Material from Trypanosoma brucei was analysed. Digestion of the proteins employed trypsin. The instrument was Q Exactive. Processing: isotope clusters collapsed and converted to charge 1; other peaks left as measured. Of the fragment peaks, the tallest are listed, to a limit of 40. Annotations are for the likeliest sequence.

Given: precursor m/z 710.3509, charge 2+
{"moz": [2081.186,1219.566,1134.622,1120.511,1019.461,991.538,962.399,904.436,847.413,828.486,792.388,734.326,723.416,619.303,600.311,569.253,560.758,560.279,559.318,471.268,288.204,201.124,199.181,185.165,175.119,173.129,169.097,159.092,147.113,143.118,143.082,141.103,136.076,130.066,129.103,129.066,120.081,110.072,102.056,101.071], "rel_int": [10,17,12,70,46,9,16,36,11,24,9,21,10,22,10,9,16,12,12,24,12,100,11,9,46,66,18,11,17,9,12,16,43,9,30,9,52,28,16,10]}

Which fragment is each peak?
201.124 -> b2; 1120.511 -> y10; 173.129 -> a2; 1019.461 -> y9; 175.119 -> y1; 904.436 -> y8; 619.303 -> y5; 734.326 -> y6; 1219.566 -> y11; 102.056 -> immonium E; 560.758 -> y10++; 847.413 -> y7

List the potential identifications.
SLVTN[Deamidated]GLDEVSER
Estimated confidence: high